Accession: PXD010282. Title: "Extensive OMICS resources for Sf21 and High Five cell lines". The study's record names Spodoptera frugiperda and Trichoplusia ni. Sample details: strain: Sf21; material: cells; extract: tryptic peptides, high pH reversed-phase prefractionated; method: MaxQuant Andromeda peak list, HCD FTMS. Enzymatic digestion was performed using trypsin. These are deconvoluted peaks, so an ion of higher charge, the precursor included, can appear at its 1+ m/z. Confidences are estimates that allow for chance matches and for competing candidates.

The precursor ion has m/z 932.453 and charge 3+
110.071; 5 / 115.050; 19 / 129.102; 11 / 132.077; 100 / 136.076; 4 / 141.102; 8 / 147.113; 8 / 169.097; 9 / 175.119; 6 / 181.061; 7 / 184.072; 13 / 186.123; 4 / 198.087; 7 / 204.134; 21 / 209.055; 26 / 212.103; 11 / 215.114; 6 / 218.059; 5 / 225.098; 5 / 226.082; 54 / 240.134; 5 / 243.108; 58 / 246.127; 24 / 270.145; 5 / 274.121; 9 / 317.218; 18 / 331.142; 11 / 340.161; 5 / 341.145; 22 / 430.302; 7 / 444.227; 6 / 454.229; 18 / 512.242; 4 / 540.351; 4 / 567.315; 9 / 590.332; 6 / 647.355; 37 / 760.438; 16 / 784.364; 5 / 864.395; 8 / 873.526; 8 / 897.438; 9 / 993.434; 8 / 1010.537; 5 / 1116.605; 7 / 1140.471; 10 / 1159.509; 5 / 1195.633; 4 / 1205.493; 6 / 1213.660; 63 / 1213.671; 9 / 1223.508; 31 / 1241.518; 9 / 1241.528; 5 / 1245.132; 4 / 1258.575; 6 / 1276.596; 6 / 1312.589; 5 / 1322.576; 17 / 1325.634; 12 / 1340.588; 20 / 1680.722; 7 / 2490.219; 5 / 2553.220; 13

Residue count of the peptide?
25 residues in total.

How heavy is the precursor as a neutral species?
Taking the proton mass 1.00728 off the m/z and then multiplying by 3 gives 2794.337 Da.

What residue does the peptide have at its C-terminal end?
Residue: lysine (K).

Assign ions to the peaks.
  147.11 y1
  204.13 y2
  317.22 y3
  430.30 y4
  590.33 y5
  647.36 y6
  760.44 y7
  873.53 y8
  1116.61 y10
  1213.66 y11
  2553.22 y23
  243.11 b2
  340.16 b3
  512.24 b5
  129.10 y1-18
  186.12 y2-18
  225.10 b2-18
  226.08 b2-17
  864.40 b8-18
  215.11 a2
  270.15 PAT internal
  331.14 IGC[+57.0215] internal
  341.15 PNE internal
  444.23 LIGC[+57.0215] internal
  454.23 PNEL internal
  567.32 PNELI internal
  110.07 immonium H

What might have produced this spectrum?
NQPATNQQSHEM[+15.9949]TVPNELIGC[+57.0215]IIGK, confident, 99%

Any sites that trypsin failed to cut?
None.

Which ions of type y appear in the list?
y1, y2, y3, y4, y5, y6, y7, y8, y10, y11 and y23.